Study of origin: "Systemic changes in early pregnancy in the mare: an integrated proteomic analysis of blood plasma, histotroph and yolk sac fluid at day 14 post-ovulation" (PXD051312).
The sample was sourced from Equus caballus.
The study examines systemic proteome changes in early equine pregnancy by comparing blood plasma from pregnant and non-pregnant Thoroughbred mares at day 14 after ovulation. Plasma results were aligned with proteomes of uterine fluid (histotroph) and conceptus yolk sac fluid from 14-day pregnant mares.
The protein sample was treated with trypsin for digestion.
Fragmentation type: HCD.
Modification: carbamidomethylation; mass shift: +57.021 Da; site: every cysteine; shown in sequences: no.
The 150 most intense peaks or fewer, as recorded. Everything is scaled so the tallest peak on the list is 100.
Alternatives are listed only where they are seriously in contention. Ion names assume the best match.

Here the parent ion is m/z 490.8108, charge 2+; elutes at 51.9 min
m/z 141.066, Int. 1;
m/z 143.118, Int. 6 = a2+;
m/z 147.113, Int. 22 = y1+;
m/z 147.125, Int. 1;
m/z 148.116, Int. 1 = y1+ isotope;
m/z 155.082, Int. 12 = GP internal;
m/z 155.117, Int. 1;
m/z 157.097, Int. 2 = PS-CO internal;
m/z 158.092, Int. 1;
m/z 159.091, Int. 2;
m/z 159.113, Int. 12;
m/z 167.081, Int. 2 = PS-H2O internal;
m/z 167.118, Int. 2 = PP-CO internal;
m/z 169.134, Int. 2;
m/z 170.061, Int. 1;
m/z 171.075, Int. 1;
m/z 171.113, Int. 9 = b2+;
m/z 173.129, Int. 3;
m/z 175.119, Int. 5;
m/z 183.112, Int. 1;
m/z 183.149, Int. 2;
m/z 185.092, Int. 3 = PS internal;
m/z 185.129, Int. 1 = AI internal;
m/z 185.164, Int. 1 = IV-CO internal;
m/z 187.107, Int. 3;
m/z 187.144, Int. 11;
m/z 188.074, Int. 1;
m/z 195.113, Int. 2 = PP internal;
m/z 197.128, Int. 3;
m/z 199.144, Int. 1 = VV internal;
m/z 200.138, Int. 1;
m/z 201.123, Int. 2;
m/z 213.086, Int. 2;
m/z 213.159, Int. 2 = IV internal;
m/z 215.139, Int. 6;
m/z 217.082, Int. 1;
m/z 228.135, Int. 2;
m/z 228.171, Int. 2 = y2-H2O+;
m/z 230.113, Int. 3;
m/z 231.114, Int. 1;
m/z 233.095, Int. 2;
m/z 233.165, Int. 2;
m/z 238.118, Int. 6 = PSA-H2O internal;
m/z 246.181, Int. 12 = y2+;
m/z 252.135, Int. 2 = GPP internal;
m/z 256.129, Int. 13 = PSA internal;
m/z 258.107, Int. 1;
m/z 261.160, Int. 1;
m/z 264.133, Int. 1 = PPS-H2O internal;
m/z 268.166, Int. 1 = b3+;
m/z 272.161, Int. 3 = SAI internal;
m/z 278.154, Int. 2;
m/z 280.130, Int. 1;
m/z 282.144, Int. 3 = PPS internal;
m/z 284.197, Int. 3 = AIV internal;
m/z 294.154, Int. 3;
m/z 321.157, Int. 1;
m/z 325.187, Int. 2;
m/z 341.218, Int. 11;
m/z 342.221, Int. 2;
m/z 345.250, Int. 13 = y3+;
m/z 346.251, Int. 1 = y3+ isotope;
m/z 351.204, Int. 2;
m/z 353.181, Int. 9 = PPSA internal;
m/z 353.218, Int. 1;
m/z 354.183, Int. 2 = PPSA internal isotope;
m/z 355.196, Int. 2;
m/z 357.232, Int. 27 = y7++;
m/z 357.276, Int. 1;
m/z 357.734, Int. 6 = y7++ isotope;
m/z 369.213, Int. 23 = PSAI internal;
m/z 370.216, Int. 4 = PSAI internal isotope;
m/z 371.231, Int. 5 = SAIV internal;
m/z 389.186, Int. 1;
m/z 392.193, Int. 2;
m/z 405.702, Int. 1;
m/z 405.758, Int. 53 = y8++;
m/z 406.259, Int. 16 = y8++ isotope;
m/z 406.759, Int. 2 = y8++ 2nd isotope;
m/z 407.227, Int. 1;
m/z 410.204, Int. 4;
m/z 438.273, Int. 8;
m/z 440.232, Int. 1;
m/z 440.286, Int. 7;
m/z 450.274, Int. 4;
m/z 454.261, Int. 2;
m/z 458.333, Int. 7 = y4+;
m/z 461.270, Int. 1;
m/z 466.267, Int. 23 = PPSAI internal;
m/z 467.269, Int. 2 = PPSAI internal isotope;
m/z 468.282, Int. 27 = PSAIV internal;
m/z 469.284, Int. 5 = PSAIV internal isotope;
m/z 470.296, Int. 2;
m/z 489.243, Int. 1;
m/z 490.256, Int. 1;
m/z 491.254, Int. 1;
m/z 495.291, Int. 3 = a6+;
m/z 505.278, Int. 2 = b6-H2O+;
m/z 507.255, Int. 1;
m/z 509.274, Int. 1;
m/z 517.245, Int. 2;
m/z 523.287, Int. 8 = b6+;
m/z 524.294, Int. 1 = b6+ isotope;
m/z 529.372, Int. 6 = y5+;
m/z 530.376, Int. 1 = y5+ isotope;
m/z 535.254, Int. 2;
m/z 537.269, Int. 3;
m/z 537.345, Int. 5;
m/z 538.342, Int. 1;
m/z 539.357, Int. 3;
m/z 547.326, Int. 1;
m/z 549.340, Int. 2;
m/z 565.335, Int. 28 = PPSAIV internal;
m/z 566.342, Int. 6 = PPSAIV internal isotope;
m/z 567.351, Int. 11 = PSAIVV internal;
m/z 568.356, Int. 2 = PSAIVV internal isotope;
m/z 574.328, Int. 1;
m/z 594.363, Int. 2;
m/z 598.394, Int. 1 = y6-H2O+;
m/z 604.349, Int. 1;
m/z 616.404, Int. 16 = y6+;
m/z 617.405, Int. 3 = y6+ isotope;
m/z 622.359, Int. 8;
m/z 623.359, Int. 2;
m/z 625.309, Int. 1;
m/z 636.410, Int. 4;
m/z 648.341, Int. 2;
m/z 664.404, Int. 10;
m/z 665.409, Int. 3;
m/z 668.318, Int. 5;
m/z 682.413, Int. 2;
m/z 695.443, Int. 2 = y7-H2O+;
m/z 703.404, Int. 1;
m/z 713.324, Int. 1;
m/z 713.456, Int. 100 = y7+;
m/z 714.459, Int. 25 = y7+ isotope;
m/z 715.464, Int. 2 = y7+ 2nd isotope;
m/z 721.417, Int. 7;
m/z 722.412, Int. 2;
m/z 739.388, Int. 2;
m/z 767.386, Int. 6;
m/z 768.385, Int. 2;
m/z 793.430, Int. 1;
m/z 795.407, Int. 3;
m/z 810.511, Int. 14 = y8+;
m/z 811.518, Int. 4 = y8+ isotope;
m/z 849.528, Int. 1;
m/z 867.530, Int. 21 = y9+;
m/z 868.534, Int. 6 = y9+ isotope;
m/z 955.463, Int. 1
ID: IGPPSAIVVK, 0.99
Mods: none
Calculated mass: 979.6066 Da
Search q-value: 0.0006
Protein: Keratin, type II cytoskeletal 8 (KRT8, F6WKL7)
Species: Equus caballus
Observed mass: 979.607 Da
Residues the ladder does not order: none